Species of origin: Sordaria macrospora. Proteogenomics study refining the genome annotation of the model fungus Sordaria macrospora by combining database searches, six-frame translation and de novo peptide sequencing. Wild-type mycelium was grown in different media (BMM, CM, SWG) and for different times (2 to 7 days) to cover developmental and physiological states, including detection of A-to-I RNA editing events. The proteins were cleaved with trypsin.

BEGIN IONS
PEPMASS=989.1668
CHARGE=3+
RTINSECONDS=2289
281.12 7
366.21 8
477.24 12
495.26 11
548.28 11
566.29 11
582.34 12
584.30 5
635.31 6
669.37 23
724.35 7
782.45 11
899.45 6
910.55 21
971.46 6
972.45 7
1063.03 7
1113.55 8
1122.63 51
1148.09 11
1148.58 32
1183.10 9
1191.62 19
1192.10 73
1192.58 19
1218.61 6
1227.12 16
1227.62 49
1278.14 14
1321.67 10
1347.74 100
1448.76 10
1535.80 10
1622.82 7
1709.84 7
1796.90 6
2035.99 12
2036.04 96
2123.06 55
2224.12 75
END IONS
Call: LGGPSTASATSPAASSSSTPQPDKISPNPVR [firm, 99%]
Formula: C124H205N37O47
Calculated mass: 2964.4789 Da
Error: -0.1 ppm
Bond coverage: 16 of 30
From protein: U-box domain-containing protein (SMACR_04077, A0A8S8ZK50)
Order not fixed by the main ion series: L1-T6, P12-A14, P20-Q21, P22-D23, P27-R31
Fragment annotation:
* 582.34 = y_5
* 669.37 = y_6
* 782.45 = y_7
* 910.55 = y_8
* 1122.63 = y_10
* 1347.74 = y_12
* 1448.76 = y_13
* 1535.80 = y_14
* 1622.82 = y_15
* 1796.90 = y_17
* 2036.04 = y_20
* 2123.06 = y_21
* 2224.12 = y_22
* 1148.09 = y_23^2
* 1191.62 = y_24^2
* 1227.12 = y_25^2
* 584.30 = b_7
* 1192.58 = b_26^2
* 1183.10 = y_24-NH3^2
* 1218.61 = y_25-NH3^2
* 495.26 = b_6-H2O
* 566.29 = b_7-H2O
* 724.35 = b_9-H2O